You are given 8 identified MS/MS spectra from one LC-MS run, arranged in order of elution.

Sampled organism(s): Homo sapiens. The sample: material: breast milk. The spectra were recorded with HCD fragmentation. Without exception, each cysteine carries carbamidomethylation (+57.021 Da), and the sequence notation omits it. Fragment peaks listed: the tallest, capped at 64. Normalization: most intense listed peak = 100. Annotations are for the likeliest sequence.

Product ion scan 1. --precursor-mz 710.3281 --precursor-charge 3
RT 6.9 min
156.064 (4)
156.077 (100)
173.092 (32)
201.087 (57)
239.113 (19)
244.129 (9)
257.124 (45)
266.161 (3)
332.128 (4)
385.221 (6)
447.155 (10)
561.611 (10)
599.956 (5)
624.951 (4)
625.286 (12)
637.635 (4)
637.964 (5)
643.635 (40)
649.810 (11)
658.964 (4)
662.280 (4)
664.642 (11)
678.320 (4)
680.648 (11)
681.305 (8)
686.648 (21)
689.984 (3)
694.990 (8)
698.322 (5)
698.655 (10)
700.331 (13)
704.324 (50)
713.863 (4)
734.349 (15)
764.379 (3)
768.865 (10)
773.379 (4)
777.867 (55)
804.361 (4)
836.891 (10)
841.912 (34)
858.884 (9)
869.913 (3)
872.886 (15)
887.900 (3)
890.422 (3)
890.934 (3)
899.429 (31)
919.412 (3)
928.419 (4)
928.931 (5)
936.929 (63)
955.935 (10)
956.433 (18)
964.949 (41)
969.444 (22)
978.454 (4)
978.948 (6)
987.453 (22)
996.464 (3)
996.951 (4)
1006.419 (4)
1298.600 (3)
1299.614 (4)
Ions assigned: 156.077 y1, 936.929 b16^2+, 201.087 b2, 777.867 y13^2+, 704.324 precursor-H2O^3+, 257.124 y2, 964.949 y16^2+, 643.635 y16^3+, 841.912 y14^2+, 173.092 a2, 899.429 y15^2+, 987.453 b17^2+, 686.648 y17^3+, 239.113 y2-H2O, 956.433 y16-NH3^2+, 734.349 y12^2+, 872.886 b15^2+, 768.865 y13-H2O^2+, 955.935 y16-H2O^2+, 447.155 b4, 244.129 DK internal, 385.221 y3, 978.948 b17-NH3^2+, 599.956 y15^3+, 662.280 b6, 928.419 b16-NH3^2+, 978.454 b17-H2O^2+, 332.128 b3, 1006.419 b9, 804.361 b14^2+, 890.422 y15-H2O^2+, 266.161 HK internal
ID: AEMDKSSQETQRSEHKTH, probability 0.99
Mass error: +1.0 ppm; Explained intensity: 78%; Protein: Perilipin-2 (PLIN2, Q99541); Residues: 420-437; Residues the ladder does not order: S7-E9, T10-E14

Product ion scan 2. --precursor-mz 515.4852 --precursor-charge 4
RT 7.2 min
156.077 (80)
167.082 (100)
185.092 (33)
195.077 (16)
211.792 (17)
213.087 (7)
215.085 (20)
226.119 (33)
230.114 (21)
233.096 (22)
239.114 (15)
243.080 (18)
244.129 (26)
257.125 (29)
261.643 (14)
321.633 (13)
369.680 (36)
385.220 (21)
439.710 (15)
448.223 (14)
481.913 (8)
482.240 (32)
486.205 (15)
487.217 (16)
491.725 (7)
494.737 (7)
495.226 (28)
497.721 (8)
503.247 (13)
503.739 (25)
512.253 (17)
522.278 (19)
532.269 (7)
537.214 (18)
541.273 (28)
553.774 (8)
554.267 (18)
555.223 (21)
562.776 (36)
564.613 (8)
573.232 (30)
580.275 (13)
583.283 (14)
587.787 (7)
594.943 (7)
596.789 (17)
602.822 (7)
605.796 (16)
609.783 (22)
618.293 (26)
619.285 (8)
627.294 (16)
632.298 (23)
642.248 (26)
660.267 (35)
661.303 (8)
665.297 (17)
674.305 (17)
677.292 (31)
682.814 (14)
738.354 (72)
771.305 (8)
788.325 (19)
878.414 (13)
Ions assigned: 156.077 y1, 738.354 y6, 562.776 y9^2+, 369.680 y6^2+, 660.267 b6-H2O, 482.240 SEHK internal, 573.232 b5-H2O, 257.125 y2, 244.129 DK internal, 618.293 y10-H2O^2+, 503.739 y8-NH3^2+, 233.096 a2, 385.220 y3, 788.325 b7-H2O, 522.278 y4, 243.080 b2-H2O, 554.267 y9-NH3^2+, 512.253 y8^2+, 627.294 y10^2+, 239.114 y2-H2O, 486.205 b4-H2O, 682.814 y11-NH3^2+, 261.643 y4^2+, 503.247 y8-H2O^2+, 553.774 y9-H2O^2+
ID: EMDKSSQETQ[+0.9840]RSEHKTH, probability 0.90; or EMDKSSQETQR[+0.9840]SEHKTH, probability 0.10
The fragments leave the site open.
Mass error: +2.2 ppm; Explained intensity: 49%; Protein: Perilipin-2 (PLIN2, Q99541); Residues: 421-437; Residues the ladder does not order: E1-Q7, Q10-R11, S12-E13

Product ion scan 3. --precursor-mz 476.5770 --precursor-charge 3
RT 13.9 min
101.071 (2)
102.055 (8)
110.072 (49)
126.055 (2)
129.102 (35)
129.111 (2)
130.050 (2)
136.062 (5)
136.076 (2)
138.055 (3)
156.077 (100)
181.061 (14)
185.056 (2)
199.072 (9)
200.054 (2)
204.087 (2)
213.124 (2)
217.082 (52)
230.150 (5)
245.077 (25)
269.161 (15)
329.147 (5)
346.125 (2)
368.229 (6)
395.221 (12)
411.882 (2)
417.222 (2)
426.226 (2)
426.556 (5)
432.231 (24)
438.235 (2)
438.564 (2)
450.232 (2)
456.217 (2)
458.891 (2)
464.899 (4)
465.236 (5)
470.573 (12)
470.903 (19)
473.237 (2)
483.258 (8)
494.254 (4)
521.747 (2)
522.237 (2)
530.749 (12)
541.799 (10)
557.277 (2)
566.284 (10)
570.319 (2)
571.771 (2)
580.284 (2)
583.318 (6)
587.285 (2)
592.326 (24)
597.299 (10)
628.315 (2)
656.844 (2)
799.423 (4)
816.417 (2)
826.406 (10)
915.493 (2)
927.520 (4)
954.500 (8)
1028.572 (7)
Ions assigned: 156.077 y1, 217.082 a2, 110.072 imm(H), 245.077 b2, 592.326 y10^2+, 470.903 precursor-NH3^3+, 269.161 y2, 530.749 b9^2+, 395.221 y10^3+, 470.573 precursor-H2O^3+, 541.799 y9^2+, 597.299 y5, 826.406 y7, 483.258 y4, 102.055 imm(E), 954.500 y8, 368.229 y3, 583.318 y10-H2O^2+, 329.147 NDV internal, 230.150 TK internal, 580.284 b10^2+, 628.315 b11-NH3^2+, 438.235 y11^3+, 101.071 imm(Q), 521.747 b9-H2O^2+, 473.237 b8^2+, 346.125 b3, 522.237 b9-NH3^2+, 571.771 b10-NH3^2+, 656.844 y11^2+
ID: DETKKTQNDVLH, probability 0.99
Mass error: +2.8 ppm; Explained intensity: 71%; Protein: Radixin (RDX, P35241); Residues: 540-551; Residues the ladder does not order: T6-Q7

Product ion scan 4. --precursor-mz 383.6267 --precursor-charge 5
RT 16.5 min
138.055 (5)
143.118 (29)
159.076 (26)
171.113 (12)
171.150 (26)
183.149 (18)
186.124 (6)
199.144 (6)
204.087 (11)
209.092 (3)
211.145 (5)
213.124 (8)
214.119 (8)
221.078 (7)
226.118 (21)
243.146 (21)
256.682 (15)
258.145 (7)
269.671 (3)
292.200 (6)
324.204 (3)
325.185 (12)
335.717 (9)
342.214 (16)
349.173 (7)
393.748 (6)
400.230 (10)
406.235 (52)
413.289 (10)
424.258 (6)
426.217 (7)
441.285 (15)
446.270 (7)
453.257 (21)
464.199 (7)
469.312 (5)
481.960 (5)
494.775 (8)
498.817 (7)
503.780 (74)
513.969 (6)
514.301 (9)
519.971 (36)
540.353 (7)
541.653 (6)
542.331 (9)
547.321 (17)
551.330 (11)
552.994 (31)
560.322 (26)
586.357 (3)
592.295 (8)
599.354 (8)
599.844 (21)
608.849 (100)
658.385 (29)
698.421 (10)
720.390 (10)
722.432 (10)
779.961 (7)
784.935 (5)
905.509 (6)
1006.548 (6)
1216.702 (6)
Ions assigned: 608.849 y11^2+, 503.780 y9^2+, 406.235 y11^3+, 519.971 y14^3+, 552.994 y15^3+, 658.385 y12^2+, 143.118 AV-CO internal, 560.322 y10^2+, 159.076 b2, 171.150 VV-CO internal, 453.257 y8^2+, 599.844 y11-H2O^2+, 243.146 NK internal, 183.149 PL-CO internal, 342.214 VNK internal, 441.285 VVNK internal, 171.113 AV internal, 722.432 y13^2+, 698.421 b7, 720.390 y6, 494.775 y9-H2O^2+, 592.295 y5, 599.354 b6, 214.119 VN internal, 258.145 b3, 446.270 b9-NH3^2+, 349.173 y3, 221.078 y2, 464.199 y4, 199.144 VV internal, 186.124 GK internal, 905.509 y8, 1006.548 y9, 1216.702 y11, 481.960 y13^3+, 211.145 PL internal
ID: SAVVNKVPLTGKKKDKSD, probability 0.99
Mass error: +1.3 ppm; Explained intensity: 75%; Protein: Transmembrane protein 263 (TMEM263, Q8WUH6); Residues: 99-116; Residues the ladder does not order: S1-A2, G11-K12, S17-D18

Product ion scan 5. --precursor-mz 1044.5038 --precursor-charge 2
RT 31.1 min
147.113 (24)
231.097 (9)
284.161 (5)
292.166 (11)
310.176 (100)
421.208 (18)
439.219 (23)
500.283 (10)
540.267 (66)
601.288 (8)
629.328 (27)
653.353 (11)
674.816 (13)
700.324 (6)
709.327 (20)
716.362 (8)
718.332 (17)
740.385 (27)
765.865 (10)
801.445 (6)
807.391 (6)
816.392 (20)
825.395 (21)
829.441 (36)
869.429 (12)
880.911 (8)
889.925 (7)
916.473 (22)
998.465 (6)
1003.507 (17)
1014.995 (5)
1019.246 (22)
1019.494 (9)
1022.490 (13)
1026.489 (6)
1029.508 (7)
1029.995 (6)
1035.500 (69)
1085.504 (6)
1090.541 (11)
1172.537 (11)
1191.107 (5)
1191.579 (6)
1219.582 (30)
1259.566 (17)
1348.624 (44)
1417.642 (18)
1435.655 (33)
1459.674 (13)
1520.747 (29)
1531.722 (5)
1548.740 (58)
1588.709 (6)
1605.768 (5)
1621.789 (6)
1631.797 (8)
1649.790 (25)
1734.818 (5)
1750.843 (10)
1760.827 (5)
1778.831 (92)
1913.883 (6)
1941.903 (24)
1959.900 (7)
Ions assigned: 310.176 y2, 1778.831 b16, 1035.500 precursor-H2O^2+, 540.267 y4, 1548.740 b14, 1348.624 b12, 829.441 b7, 1435.655 b13, 1219.582 b11, 1520.747 a14, 629.328 b5, 740.385 y6, 1649.790 b15, 1941.903 b17, 147.113 y1, 439.219 y3, 916.473 b8, 825.395 b15^2+, 816.392 b15-H2O^2+, 709.327 b13-H2O^2+, 1417.642 b13-H2O, 421.208 y3-H2O, 718.332 b13^2+, 1259.566 y11, 1003.507 b9, 1459.674 y13, 674.816 b12^2+, 869.429 y7, 1090.541 b10, 292.166 y2-H2O, 1172.537 y10, 653.353 y5, 765.865 b14-H2O^2+, 1750.843 a16, 500.283 b4, 231.097 ET internal, 1631.797 b15-H2O, 716.362 b6, 880.911 b16-H2O^2+, 601.288 b11-H2O^2+, 889.925 b16^2+, 1085.504 y9, 1913.883 y17-H2O, 998.465 y8, 1191.579 a11, 801.445 a7, 1621.789 a15, 1588.709 y14, 1760.827 b16-H2O, 1531.722 b14-NH3
ID: RETIESLSSSEESITEYK, probability 0.99
Mass error: +1.2 ppm; Explained intensity: 91%; Protein: Beta-casein (CSN2, P05814); Residues: 16-33; Residues the ladder does not order: R1-I4

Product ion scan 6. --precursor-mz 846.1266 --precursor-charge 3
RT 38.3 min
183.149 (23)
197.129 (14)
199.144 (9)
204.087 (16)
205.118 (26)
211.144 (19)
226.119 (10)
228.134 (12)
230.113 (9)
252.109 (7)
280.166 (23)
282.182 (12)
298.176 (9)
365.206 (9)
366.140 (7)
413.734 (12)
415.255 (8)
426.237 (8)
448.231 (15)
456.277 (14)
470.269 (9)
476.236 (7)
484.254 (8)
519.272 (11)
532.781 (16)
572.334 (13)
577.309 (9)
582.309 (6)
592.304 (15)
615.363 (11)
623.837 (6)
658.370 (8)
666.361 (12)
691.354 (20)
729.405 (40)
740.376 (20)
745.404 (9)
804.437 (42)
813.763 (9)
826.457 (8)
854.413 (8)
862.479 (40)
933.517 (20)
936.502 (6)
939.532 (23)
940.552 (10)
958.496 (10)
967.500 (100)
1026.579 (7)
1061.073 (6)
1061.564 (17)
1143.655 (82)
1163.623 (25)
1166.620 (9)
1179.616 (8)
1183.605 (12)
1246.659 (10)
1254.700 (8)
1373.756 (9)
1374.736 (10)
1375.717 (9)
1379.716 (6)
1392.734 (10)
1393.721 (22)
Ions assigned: 967.500 b8, 1143.655 y11, 804.437 b7, 862.479 y8, 205.118 y2, 1163.623 b10, 183.149 PL-CO internal, 280.166 PVT-H2O internal, 1393.721 b12, 691.354 b6, 740.376 PTHQIY internal, 933.517 y9, 211.144 PL internal, 1061.564 b19^2+, 532.781 b9^2+, 448.231 PVHN internal, 197.129 PV internal, 572.334 y11^2+, 228.134 b2, 666.361 y6, 282.182 PLA internal, 615.363 PLAPVH internal, 1246.659 b11-H2O, 1166.620 b21^2+, 298.176 PVT internal, 1373.756 y13, 577.309 PTHQI internal, 658.370 PVHNPI internal, 484.254 b8^2+, 415.255 y4, 426.237 b4, 252.109 HN internal, 623.837 b11-H2O^2+
ID: LNPTHQIYPVTQ[+0.9840]PLAPVHNPISV, probability 0.95
Mass error: +3.7 ppm; Explained intensity: 67%; Protein: Beta-casein (CSN2, P05814); Residues: 204-226; Residues the ladder does not order: L1-N2, P3-T4, H5-Q6, T11-Q12, P13-L14, P16-V17, H18-N19, P20-I21, S22-V23

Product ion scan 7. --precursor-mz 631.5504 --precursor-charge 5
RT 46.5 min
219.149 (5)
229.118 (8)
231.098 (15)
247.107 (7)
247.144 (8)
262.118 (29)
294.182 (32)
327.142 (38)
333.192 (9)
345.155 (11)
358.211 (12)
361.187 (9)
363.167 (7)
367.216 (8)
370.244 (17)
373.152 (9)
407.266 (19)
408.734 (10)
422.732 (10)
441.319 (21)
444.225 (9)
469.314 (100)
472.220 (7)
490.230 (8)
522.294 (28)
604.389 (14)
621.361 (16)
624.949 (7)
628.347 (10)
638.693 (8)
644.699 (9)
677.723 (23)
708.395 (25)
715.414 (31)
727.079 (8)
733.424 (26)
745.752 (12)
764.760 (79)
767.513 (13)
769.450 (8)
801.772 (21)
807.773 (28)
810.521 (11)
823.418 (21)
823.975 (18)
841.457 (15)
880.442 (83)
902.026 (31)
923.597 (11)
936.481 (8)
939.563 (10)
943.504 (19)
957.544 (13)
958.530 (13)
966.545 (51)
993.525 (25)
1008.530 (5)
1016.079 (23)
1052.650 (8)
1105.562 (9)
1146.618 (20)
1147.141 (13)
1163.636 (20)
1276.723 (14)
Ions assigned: 469.314 b5, 880.442 y8, 764.760 y22^3+, 966.545 y18^2+, 294.182 y2, 902.026 y17^2+, 715.414 b7-H2O, 262.118 GGF internal, 807.773 y23^3+, 522.294 y4, 733.424 b7, 993.525 y9, 708.395 y6, 677.723 y19^3+, 1016.079 y19^2+, 441.319 a5, 823.418 y7, 1163.636 y11, 407.266 y3, 823.975 y15^2+, 370.244 b4, 621.361 y5, 841.457 y24^3+, 231.098 TE internal, 1276.723 y12, 957.544 y18-H2O^2+, 745.752 y21^3+, 358.211 b7-H2O^2+, 422.732 b8-H2O^2+, 361.187 GGFV internal, 1105.562 b11-H2O, 644.699 y18^3+, 367.216 b7^2+, 247.144 FV internal, 229.118 VE internal, 219.149 FV-CO internal
ID: KLGAVYTEGGFVEGVNKKLGLLGDSVDIFK, probability 0.99
Mass error: +1.1 ppm; Explained intensity: 74%; Protein: Bile salt-activated lipase (CEL, P19835); Residues: 22-51; Residues the ladder does not order: K1-A4, G10-F11, G14-V15, N16-K18, G20-L21, F29-K30

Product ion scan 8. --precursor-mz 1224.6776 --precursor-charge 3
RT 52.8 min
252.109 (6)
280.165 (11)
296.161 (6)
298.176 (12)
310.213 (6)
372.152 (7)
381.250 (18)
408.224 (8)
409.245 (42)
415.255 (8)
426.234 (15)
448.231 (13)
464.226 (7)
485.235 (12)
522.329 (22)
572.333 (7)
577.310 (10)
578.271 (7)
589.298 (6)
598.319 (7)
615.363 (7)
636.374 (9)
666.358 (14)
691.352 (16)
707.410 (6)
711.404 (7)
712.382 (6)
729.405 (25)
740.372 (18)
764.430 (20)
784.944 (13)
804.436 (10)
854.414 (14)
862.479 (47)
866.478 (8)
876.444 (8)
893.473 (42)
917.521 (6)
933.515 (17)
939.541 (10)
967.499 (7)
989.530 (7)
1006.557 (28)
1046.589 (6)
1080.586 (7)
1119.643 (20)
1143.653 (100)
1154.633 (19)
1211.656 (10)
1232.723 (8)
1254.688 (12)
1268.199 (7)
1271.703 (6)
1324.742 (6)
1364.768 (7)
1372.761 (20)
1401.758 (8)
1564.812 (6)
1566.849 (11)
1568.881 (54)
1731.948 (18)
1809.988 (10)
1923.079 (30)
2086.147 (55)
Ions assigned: 1143.653 y11, 2086.147 b18-H2O, 1568.881 y15, 862.479 y8, 409.245 b4-H2O, 893.473 b8-H2O, 1923.079 b17-H2O, 1006.557 b9-H2O, 522.329 b5-H2O, 1372.761 y13, 1119.643 b10-H2O, 764.430 b7-H2O, 1154.633 y21^2+, 1731.948 y16, 740.372 PTHQIY internal, 381.250 LAPV internal, 933.515 y9, 426.234 LNPT internal, 666.358 y6, 784.944 y15^2+, 448.231 PVHN internal, 485.235 LNQE internal, 298.176 PVT internal, 1254.688 y12-NH3, 1566.849 y28^2+, 280.165 PVT-H2O internal, 1809.988 b16-H2O, 577.310 PTHQI internal, 1211.656 y22^2+, 636.374 b6-H2O, 415.255 y4, 866.478 y16^2+, 1232.723 b11-H2O, 615.363 PLAPVH internal, 572.333 y11^2+, 1364.768 b12, 372.152 NQE internal, 464.226 PTHQ internal, 1268.199 y23^2+, 252.109 HN internal, 1324.742 y24^2+, 296.161 b3-H2O, 1271.703 y12
ID: Q[+0.9840]ALLLNQELLLNPTHQIYPVTQPLAPVHNPISV, probability 0.90
Mass error: +0.6 ppm; Explained intensity: 82%; Protein: Beta-casein (CSN2, P05814); Residues: 194-226; Residues the ladder does not order: Q1-L5, N6-L9, P13-I17, P19-V20, P23-L24, P26-V27, H28-N29, P30-V33